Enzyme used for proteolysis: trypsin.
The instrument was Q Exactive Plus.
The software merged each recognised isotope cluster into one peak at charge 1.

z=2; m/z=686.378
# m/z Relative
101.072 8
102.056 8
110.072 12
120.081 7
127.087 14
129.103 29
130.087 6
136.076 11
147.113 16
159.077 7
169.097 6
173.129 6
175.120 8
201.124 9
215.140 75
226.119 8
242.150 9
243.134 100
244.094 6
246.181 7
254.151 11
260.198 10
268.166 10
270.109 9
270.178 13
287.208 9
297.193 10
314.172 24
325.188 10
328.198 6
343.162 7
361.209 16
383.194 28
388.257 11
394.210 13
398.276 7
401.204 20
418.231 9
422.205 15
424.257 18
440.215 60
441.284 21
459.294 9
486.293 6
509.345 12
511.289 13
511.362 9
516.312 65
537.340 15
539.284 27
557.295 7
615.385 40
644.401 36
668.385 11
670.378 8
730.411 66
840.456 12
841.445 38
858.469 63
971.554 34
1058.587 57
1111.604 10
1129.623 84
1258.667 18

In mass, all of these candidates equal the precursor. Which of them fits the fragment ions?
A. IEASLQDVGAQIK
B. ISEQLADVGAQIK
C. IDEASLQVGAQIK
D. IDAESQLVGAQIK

Best fit: A

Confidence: near certain
Peak identities: [(101.072, "imm Q"), (102.056, "imm E"), (129.103, "y1-H2O"), (130.087, "y1-NH3"), (147.113, "y1"), (159.077, "int. AS"), (173.129, "int. SL-CO"), (201.124, "int. SL"), (215.140, "a2"), (242.150, "int. LQ"), (243.134, "b2"), (244.094, "int. QD"), (260.198, "y2"), (314.172, "b3"), (343.162, "int. QDV"), (383.194, "b4-H2O"), (388.257, "y3"), (401.204, "b4"), (441.284, "y4-H2O"), (459.294, "y4"), (516.312, "y5"), (615.385, "y6"), (730.411, "y7"), (840.456, "y8-H2O"), (841.445, "y8-NH3"), (858.469, "y8"), (971.554, "y9"), (1058.587, "y10"), (1111.604, "y11-H2O"), (1129.623, "y11"), (1258.667, "y12")]